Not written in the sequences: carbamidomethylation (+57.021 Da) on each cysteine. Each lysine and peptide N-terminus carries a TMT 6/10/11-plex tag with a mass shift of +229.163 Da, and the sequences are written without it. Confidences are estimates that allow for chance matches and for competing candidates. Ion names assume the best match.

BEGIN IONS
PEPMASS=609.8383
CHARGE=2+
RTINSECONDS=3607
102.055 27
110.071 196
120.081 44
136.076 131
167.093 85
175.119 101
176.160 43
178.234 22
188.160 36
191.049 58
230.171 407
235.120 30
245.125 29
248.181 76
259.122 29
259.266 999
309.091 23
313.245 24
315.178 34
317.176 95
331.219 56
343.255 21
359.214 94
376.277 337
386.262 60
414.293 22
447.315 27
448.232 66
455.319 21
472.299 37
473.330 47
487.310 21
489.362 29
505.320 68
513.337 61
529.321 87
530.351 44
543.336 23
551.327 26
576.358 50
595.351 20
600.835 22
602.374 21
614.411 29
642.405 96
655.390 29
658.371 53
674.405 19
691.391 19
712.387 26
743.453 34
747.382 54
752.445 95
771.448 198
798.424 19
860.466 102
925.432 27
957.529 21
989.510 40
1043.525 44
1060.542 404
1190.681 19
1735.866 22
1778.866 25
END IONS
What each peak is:
ion	m/z
y1 +R	175.12
y3 +WS	448.23
y6 +GLE	747.38
y7 +I	860.47
b1 +E	359.21
b2 +I	472.30
b3 +G	529.32
b4 +L	642.41
b5 +E	771.45
b6 +W	957.53
y2-NH3	245.13
a1	331.22
a4	614.41
a5	743.45
prec-H2O^2	600.84
immonium E	102.06
intact tag	230.17
Putative peptide: EIGLEWSR
Estimated probability: 99%
Modifications: only the fixed ones; Calculated mass: 1217.6607 Da; Error: +1.1 ppm; Intensity explained: 28%; Taxon: Bacillus subtilis; Measured neutral mass: 1217.662 Da; Order not fixed by the main ion series: none

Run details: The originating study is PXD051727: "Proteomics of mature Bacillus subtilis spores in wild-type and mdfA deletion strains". The sample was sourced from Bacillus subtilis PY79. Sample details: strain: PY79; material: mature spores; extract: high pH reversed-phase peptide fraction; fraction: 3. The protease here was trypsin. MS/MS acquired on Orbitrap Fusion.